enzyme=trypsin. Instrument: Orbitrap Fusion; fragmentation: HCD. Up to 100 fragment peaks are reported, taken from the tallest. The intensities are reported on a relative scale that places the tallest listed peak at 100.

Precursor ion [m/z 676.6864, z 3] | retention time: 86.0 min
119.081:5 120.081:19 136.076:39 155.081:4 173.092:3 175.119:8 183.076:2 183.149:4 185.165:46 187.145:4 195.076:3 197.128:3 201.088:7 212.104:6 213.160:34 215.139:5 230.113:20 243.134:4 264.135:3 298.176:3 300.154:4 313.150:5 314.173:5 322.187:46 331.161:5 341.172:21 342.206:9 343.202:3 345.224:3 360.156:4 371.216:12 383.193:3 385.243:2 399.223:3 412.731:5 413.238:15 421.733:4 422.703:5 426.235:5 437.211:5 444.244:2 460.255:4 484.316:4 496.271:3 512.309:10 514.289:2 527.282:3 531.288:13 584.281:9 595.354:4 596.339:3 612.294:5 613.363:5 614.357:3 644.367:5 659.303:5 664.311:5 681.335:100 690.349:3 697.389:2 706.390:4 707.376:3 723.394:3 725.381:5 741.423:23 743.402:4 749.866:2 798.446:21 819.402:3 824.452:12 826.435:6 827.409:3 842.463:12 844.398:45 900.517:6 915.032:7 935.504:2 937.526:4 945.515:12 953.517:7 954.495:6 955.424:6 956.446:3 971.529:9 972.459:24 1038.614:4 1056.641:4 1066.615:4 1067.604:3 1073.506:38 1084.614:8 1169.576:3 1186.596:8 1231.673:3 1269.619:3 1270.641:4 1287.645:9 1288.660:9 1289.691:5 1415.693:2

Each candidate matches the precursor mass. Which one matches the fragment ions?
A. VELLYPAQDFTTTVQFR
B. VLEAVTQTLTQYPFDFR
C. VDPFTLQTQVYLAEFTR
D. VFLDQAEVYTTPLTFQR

Answer: B
b and y ions matched: 3 for A, 20 for B, 1 for C and 1 for D.

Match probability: 0.99
Peak identities: 120.081 = imm F | 136.076 = imm Y | 173.092 = int. EA-CO | 175.119 = y1 | 183.076 = int. EA-H2O | 185.165 = a2 | 187.145 = int. TL-CO | 197.128 = int. TL-H2O | 201.088 = int. EA | 212.104 = int. TQ-H2O | 213.160 = b2 | 215.139 = int. TL | 230.113 = int. TQ | 243.134 = int. LE | 300.154 = int. EAV | 313.150 = int. TQT-H2O | 314.173 = int. LEA | 322.187 = y2 | 331.161 = int. TQT | 341.172 = y5++ | 342.206 = b3 | 360.156 = int. PFD | 385.243 = a4 | 413.238 = b4 | 422.703 = y6++ | 437.211 = y3 | 444.244 = int. TQTL | 484.316 = a5 | 512.309 = b5 | 584.281 = y4 | 613.363 = b6 | 664.311 = y5-NH3 | 681.335 = y5 | 723.394 = b7-H2O | 741.423 = b7 | 749.866 = y12-H2O++ | 824.452 = b8-H2O | 842.463 = b8 | 844.398 = y6 | 937.526 = b9-H2O | 955.424 = y7-NH3 | 972.459 = y7 | 1073.506 = y8 | 1169.576 = y9-NH3 | 1186.596 = y9 | 1269.619 = y10-H2O | 1287.645 = y10 | 1415.693 = y11